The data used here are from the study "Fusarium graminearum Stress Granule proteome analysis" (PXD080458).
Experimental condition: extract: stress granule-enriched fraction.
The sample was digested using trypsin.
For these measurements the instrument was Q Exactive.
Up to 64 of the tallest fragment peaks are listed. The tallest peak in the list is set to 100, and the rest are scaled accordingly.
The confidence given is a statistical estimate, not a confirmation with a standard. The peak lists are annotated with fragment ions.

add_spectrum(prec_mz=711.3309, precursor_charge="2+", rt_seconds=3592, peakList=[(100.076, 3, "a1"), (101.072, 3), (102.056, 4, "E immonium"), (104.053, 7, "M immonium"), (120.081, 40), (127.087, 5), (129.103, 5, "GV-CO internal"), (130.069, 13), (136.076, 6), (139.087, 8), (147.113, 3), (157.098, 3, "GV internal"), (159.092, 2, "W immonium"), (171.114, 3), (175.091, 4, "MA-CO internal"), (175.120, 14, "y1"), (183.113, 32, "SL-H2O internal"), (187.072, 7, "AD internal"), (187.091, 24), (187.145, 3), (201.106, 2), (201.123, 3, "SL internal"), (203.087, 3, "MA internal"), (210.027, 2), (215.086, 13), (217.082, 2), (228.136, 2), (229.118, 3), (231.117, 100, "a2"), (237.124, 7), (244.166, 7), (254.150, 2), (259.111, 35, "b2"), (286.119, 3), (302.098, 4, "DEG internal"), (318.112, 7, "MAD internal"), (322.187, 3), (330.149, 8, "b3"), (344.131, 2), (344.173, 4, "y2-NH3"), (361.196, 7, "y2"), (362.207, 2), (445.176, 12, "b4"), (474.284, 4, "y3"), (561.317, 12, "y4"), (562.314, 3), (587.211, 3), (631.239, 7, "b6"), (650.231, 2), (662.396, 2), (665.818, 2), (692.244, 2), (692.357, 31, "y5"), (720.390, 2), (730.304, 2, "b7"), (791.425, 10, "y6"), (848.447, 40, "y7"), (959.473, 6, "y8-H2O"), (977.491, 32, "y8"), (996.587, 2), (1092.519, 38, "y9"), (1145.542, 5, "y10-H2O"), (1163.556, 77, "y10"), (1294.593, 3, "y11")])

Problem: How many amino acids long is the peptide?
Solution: It contains 12 residues.

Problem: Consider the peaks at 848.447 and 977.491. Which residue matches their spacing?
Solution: The peaks are 129.044 apart, matching glutamate (E) with residue mass 129.043.

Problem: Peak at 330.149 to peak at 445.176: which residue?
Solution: A gap of 115.027 fits aspartate (D), residue mass 115.027.

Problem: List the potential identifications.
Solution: [+26.0157]-TMADEGVMSLWR
How sure: 0.85

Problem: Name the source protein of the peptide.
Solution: ADP/ATP translocase (FUG_LOCUS355984, A0A2H3FKN8, Gibberella zeae), residues 69 to 80.

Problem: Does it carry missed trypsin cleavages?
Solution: None present.

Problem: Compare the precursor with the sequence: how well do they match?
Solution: Taking 711.3312 as the calculated m/z, the error equals -0.5 ppm.

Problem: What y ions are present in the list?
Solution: y1, y2, y3, y4, y5, y6, y7, y8, y9, y10 and y11.